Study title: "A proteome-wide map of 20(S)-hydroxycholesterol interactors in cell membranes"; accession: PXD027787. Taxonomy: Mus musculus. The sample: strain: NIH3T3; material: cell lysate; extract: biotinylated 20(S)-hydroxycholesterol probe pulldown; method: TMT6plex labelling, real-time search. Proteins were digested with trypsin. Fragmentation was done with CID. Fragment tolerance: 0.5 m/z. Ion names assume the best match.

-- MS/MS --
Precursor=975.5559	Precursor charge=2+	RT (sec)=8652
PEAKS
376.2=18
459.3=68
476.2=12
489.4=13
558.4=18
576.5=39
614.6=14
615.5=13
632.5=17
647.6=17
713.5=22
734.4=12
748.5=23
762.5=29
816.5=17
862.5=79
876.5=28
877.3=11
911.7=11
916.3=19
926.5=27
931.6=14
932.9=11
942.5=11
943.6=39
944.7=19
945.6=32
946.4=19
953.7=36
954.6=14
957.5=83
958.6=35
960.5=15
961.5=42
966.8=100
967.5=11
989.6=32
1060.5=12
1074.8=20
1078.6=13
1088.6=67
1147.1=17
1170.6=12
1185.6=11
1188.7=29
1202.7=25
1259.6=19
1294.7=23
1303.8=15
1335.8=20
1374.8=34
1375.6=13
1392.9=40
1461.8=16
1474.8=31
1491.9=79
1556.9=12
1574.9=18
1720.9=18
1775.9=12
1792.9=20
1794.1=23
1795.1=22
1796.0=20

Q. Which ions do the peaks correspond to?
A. 376.2 [y1] | 489.4 [y2] | 576.5 [y3] | 647.6 [y4] | 748.5 [y5] | 862.5 [y6] | 961.5 [y7] | 1074.8 [y8] | 1188.7 [y9] | 1335.8 [y10] | 1392.9 [y11] | 1491.9 [y12] | 459.3 [b3] | 558.4 [b4] | 762.5 [b6] | 876.5 [b7] | 989.6 [b8] | 1088.6 [b9] | 1202.7 [b10] | 1303.8 [b11] | 1374.8 [b12] | 1461.8 [b13] | 1574.9 [b14] | 1185.6 [b10-NH3] | 1556.9 [b14-H2O] | 734.4 [a6] | 966.8 [precursor-H2O++] | 877.3 [b7 iso1] | 1375.6 [b12 iso1]

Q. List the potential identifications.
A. [+229.1629]-GGDVGFNLVNTASLK[+229.1629]
Est. probability: 99%